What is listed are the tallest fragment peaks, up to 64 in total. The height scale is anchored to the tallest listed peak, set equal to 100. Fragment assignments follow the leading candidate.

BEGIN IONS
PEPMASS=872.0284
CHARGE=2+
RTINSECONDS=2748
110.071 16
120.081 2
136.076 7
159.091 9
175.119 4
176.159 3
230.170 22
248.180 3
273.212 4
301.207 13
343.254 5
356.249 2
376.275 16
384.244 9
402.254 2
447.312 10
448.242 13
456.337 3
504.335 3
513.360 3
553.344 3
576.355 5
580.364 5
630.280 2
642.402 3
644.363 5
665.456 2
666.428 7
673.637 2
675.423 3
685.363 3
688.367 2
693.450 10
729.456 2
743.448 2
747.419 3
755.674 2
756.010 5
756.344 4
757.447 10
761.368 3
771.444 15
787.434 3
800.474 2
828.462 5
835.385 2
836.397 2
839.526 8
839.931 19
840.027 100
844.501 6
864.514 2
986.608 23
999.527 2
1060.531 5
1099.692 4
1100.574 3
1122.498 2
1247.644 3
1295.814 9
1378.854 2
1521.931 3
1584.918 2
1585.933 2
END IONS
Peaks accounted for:
376.275,y(1) +K[+229.1629]
447.312,y(2) +A
576.355,y(3) +E
675.423,y(4) +V
986.608,y(7) +PTL
1099.692,y(8) +I
1295.814,y(10) +PV
301.207,b(1) +[+229.1629]-A
448.242,b(2) +M[+15.9949]
644.363,b(4) +PV
757.447,b(5) +I
1378.854,y(11)-CH4SO
384.244,b(2)-CH4SO
580.364,b(4)-CH4SO
693.450,b(5)-CH4SO
273.212,a(1)
729.456,a(5)
840.027,precursor-CH4SO 2+
230.170,tag ion
ID: [+229.1629]-AM[+15.9949]PVIPTLVEAK[+229.1629] (secure)
Formula: C74[13C]8H141N15[15N]2O21S
Precursor error: +0.3 ppm
Precursor neutral mass: 1742.042 Da
Specificity: one end was not made by the enzyme
Order taken from the database: P3-V4, P6-L8

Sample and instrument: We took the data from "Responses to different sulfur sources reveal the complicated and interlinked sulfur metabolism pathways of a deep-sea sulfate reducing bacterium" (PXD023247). The sample was prepared from Oceanidesulfovibrio marinus. Conditions of this sample: run type: fraction series; strain: CS1; material: cells. Protease used: trypsin. The instrument was Q Exactive Plus, and the fragmentation method was HCD.